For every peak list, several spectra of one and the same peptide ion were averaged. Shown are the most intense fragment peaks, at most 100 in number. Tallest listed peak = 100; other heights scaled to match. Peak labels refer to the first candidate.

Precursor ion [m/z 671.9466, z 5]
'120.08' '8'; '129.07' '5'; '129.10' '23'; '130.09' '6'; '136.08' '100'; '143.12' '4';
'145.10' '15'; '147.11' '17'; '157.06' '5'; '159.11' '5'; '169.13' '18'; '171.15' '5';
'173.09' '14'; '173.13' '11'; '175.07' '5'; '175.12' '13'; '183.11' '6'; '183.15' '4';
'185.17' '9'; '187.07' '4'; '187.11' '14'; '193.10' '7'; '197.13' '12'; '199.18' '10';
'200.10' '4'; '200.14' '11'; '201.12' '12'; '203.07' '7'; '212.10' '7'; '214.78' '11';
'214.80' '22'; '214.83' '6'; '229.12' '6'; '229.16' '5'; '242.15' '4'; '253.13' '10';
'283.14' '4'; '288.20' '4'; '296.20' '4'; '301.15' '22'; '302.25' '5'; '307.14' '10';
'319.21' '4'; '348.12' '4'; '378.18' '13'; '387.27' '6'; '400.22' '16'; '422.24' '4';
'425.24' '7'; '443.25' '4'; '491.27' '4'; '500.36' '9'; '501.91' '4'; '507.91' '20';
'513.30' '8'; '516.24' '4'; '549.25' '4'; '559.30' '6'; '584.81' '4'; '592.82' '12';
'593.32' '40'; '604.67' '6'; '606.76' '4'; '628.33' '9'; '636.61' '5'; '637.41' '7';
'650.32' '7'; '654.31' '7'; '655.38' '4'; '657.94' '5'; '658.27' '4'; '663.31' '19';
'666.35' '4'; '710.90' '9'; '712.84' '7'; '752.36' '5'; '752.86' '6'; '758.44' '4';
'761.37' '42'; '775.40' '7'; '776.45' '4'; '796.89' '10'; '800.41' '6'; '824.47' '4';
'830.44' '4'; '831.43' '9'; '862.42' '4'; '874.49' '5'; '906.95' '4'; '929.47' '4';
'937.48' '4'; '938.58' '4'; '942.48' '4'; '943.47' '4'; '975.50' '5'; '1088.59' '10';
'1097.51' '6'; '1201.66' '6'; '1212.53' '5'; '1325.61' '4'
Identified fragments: 129.07 is internal AG | 129.10 is y1-H2O | 130.09 is y1-NH3 | 136.08 is imm(Y) | 145.10 is a2 | 147.11 is y1 | 169.13 is internal PV-CO | 173.09 is b2 | 173.13 is internal IS-CO | 183.11 is internal IS-H2O | 197.13 is internal PV | 200.10 is internal AQ | 201.12 is internal IS | 229.12 is internal LD | 242.15 is internal QI | 283.14 is b3-H2O | 301.15 is b3 | 307.14 is y2 | 378.18 is y3 | 400.22 is b4 | 425.24 is internal PVLD | 491.27 is y4 | 507.91 is y13^3 | 513.30 is b5 | 549.25 is y9^2 | 606.76 is y10^2 | 628.33 is y5 | 654.31 is y11-H2O^2 | 663.31 is y11^2 | 712.84 is y12^2 | 752.36 is y13-H2O^2 | 752.86 is y13-NH3^2 | 761.37 is y13^2 | 796.89 is y14^2 | 800.41 is y7 | 937.48 is y8 | 1097.51 is y9 | 1212.53 is y10 | 1325.61 is y11
Likeliest peptide: TAQVIILNHPGQISAGYAPVLDC[+57.0215]HTAHIAC[+57.0215]K [99%]
Monoisotopic mass: 3354.6965 Da | Intensity explained: 54% | Bond coverage: 17 of 30 | Residues whose order the peaks leave open: T1-A2, I6-Y17, T25-A26

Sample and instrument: Organism of origin: Escherichia coli. The fragmentation method was HCD.